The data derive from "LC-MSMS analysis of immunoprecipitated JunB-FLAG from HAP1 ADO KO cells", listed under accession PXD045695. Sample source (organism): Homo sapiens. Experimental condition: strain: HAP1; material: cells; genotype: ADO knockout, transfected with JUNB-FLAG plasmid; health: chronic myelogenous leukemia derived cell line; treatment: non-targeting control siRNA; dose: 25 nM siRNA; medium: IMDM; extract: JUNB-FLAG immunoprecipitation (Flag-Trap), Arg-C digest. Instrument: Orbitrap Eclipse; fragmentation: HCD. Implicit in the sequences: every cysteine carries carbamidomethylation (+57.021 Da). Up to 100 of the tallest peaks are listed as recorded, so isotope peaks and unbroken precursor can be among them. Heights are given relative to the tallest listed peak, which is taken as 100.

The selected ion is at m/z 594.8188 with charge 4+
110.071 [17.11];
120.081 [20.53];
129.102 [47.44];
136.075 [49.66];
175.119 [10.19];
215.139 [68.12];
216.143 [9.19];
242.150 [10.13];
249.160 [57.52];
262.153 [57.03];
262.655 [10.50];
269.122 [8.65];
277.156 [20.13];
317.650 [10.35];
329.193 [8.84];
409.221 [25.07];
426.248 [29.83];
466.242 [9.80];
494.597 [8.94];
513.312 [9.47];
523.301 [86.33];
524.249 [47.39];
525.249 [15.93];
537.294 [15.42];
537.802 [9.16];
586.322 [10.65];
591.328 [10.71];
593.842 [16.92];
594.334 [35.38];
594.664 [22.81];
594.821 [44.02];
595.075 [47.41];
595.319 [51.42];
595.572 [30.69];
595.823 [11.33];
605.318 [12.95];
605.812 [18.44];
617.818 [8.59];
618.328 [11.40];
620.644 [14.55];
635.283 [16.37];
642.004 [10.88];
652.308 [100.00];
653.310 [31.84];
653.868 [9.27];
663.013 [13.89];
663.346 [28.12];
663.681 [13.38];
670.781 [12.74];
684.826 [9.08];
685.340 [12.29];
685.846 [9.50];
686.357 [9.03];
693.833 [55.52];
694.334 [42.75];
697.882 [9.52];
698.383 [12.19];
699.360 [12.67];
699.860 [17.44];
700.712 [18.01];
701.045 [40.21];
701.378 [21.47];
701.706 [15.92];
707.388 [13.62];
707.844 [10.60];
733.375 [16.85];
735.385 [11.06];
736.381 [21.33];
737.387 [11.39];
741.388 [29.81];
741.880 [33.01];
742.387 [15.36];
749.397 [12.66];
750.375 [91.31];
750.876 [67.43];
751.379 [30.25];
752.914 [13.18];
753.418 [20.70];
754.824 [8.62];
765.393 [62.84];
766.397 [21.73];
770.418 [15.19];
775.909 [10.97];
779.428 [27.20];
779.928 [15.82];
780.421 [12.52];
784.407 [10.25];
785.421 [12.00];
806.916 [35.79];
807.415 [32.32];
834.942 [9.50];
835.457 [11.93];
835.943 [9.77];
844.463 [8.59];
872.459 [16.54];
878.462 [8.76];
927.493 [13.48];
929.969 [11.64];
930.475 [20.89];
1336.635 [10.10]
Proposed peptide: YILKDYVSGKLLYCHPPPGR
Estimated confidence: high, 99%
Modified residues: only the fixed ones | Elemental formula: C111H170N28O28S | Calculated mass: 2375.2460 Da | Precursor error: +0.0 ppm | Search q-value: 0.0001 | Protein match: Large subunit GTPase 1 homolog (LSG1, Q9H089) | Residues whose order the peaks leave open: Y1-I2, Y6-V7, G9-K10, L11-H15, P18-G19
Interpreted peaks: y1 175.119 | y3 329.193 | y4 426.248 | y5 523.301 | y5^2 262.153 | y10^2 605.318 | y12^2 697.882 | y13^2 741.388 | y13^3 494.597 | y15^2 872.459 | y16^2 929.969 | y17^3 663.013 | y18^3 700.712 | b2 277.156 | b15^2 927.493 | y4-17 409.221 | b7-17 878.462 | b13-17^2 770.418 | a2 249.160 | p^4 594.821 | imm H 110.071 | imm Y 136.075 | y5^2 iso1 262.655 | p^4 iso1 595.075 | y17^3 iso1 663.346 | y17^3 iso2 663.681 | y12^2 iso1 698.383 | y18^3 iso1 701.045 | y18^3 iso2 701.378 | y18^3 iso3 701.706 | y16^2 iso1 930.475